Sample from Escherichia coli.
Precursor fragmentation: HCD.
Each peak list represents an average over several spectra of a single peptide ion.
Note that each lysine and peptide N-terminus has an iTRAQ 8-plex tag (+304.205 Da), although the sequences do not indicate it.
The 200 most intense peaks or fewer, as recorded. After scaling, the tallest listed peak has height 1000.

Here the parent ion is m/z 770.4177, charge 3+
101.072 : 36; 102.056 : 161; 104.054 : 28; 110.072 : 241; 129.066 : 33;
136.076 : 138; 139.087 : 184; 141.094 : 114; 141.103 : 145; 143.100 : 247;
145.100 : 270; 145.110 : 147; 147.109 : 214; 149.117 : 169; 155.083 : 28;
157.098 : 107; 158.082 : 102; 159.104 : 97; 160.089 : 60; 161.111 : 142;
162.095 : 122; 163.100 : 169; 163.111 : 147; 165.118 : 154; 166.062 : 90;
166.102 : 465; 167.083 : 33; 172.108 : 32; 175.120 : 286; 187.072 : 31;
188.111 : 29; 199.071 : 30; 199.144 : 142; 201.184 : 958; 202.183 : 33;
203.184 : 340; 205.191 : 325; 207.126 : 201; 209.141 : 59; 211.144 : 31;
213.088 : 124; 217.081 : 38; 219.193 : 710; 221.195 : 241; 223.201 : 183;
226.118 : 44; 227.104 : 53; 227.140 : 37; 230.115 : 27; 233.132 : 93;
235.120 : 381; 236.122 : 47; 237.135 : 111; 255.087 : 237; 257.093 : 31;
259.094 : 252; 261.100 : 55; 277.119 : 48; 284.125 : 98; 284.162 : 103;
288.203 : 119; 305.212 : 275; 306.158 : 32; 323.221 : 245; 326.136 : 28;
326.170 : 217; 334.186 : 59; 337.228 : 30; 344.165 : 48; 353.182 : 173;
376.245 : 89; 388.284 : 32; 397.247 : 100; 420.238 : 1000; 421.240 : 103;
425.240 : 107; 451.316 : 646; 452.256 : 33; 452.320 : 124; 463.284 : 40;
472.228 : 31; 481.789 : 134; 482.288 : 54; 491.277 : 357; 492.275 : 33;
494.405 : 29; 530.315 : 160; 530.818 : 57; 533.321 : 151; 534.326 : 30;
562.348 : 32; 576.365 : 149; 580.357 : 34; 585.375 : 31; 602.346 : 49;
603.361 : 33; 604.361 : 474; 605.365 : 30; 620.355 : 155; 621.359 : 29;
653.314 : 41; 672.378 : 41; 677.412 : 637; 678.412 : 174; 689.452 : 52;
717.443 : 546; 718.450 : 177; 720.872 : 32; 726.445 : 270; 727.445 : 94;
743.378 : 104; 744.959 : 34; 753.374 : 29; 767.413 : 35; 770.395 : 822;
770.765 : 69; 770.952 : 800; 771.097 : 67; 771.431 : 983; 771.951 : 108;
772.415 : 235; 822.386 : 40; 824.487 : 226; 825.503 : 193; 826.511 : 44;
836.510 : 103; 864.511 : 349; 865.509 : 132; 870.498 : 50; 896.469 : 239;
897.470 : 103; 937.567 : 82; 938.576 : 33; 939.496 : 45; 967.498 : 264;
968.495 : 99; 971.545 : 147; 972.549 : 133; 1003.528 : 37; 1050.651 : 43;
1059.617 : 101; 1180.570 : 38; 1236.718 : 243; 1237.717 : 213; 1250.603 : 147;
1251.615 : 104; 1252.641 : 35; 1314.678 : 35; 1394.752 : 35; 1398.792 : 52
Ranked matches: {"DISFEAPN[+0.9840]APHVFQK": "very high"}
Elemental formula: C92[13C]14H161N25[15N]2O30
Calculated monoisotopic mass: 2308.2313 Da
Protein match: Protein-export protein SecB (secB, P0AG86)
Position in protein: 20-34
Stretches of unproven order: P7-A9, F13-Q14
Peak labels:
- y1 +K, 451.32
- y3 +FQ, 726.45
- y4 +V, 825.50
- y5++ +H, 481.79
- y6 +P, 1059.62
- y6++, 530.32
- b1 +D, 420.24
- b2 +I, 533.32
- b3 +S, 620.36
- b4 +F, 767.41
- b5 +E, 896.47
- b6 +A, 967.50
- b9 +PN[+0.9840]A, 1250.60
- y2-NH3, 562.35
- b3-H2O, 602.35
- a6, 939.50
- internal APN[+0.9840], 284.13
- internal APH, 306.16
- internal PHV, 334.19
- Imm-Q, 101.07
- Imm-E, 102.06
- Imm-H, 110.07
- tag ion, 305.21
- b1 isotope, 421.24
- y1 isotope, 452.32
- y5++ isotope, 482.29
- y6++ isotope, 530.82
- b2 isotope, 534.33
- b3 isotope, 621.36
- y3 isotope, 727.45
- y4 isotope, 826.51
- b5 isotope, 897.47
- b6 isotope, 968.50
- b9 isotope, 1251.62